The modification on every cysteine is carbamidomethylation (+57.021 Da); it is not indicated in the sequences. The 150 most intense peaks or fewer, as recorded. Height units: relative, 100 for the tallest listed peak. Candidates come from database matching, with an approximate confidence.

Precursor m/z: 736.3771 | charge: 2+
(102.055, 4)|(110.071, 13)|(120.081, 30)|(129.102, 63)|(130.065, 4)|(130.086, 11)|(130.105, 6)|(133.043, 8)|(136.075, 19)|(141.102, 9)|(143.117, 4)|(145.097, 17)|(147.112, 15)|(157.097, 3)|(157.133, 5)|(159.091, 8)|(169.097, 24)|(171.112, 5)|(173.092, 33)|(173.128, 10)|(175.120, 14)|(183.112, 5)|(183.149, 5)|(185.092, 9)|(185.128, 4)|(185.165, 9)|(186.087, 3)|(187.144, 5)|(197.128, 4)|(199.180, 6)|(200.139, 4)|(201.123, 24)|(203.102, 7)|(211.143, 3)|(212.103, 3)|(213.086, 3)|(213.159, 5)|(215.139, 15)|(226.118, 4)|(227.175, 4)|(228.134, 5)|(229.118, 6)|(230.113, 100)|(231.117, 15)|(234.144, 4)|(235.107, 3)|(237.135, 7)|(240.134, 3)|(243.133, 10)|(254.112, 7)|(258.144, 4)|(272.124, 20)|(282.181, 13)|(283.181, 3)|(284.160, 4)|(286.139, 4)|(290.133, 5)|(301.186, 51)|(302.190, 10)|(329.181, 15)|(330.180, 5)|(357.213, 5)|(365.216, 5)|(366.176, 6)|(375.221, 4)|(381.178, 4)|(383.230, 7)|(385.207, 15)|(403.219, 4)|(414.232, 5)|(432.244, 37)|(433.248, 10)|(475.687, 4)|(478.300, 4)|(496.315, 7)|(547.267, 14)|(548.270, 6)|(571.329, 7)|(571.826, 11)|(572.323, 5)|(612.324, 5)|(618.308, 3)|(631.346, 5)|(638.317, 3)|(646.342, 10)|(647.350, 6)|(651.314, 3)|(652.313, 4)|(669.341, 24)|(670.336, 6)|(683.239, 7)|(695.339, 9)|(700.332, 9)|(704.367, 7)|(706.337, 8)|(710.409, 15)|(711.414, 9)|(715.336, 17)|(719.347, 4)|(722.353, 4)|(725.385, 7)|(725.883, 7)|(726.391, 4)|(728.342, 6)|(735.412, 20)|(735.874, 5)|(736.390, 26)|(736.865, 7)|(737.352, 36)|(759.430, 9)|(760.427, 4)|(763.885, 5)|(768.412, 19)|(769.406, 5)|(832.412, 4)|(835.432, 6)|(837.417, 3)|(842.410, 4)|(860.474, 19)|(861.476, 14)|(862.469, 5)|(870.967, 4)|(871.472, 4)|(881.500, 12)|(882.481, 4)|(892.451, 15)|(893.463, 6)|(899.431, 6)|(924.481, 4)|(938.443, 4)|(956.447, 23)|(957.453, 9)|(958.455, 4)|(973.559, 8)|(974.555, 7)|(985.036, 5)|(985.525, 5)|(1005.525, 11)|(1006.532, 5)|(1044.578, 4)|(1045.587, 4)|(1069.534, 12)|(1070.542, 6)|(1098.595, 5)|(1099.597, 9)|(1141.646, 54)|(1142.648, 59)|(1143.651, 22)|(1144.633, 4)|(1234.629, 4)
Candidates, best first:
1. TTSILGGFGSGLSM(ox)K, high, 90%
Mods: oxidation on M14; Chemical formula: C63H106N16O22S; Bonds covered: 10 of 14; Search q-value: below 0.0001; Order not fixed by the main ion series: S10-L12, S13-M14
Assignments: 120.081 imm F, 129.102 y1-H2O, 130.086 y1-NH3, 130.105 y1-H2O isotope, 147.112 y1, 185.092 b2-H2O, 203.102 b2, 272.124 b3-H2O, 290.133 b3, 375.221 a4, 381.178 y3, 385.207 b4-H2O, 403.219 b4, 638.317 y6, 695.339 y7, 835.432 y9-CH4SO, 842.410 y8, 892.451 y10-CH4SO, 899.431 y9, 938.443 y10-H2O, 956.447 y10, 957.453 y10 isotope, 958.455 y10 2nd isotope, 1069.534 y11, 1070.542 y11 isotope
Another precursor seems to contribute: TAGVPAITLVDPTSK (2+), giving 173.092 b2, 230.113 b3, 234.144 y2, 329.181 b4, 432.244 y4, 547.267 y5, 646.342 y6, 860.474 y8, 973.559 y9, 1141.646 y11

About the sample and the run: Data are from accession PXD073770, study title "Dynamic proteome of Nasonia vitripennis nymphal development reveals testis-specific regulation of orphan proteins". The sample analysed here came from Nasonia vitripennis. Protease: trypsin. Tandem mass spectra were obtained on Q Exactive HF.